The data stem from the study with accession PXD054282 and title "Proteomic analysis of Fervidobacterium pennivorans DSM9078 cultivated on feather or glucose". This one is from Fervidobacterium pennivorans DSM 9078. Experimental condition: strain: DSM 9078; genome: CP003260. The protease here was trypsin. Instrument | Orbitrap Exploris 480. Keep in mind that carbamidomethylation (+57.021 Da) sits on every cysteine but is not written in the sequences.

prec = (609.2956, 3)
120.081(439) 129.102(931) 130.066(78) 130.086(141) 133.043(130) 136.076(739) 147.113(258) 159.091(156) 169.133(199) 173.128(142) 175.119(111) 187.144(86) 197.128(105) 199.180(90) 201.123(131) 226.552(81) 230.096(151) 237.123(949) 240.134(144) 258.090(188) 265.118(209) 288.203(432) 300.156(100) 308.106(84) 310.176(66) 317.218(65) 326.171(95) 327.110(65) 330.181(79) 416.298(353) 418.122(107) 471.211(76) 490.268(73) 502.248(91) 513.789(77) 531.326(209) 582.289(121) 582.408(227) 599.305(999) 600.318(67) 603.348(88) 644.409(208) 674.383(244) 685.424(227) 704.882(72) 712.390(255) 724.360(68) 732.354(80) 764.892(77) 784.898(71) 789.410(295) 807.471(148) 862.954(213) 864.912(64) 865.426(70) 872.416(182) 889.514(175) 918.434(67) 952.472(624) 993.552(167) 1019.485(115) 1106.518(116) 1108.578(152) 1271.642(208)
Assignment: PCCPSPTHGFPGTLGIK (98%)
Chemical formula: C80H124N22O23S2
Monoisotopic mass: 1824.8651 Da
Precursor mass error: -0.1 ppm
Cleavages seen: 8 of 16
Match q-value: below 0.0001
Source protein: DUF3798 domain-containing protein (Ferpe_1690, H9UE05)
Location: 248-264
Peptide ends: one end was not made by the enzyme
Order not fixed by the main ion series: P4-T7, G9-F10, P11-L14, G15-I16
Ions assigned:
  120.08 F immonium
  129.10 y1-H2O
  130.09 y1-NH3
  133.04 C(cam) immonium
  147.11 y1
  230.10 a2
  258.09 b2
  317.22 y3
  418.12 b3
  513.79 y10++
  685.42 y7
  704.88 y14++
  784.90 y15++
  864.91 y16++
  889.51 y9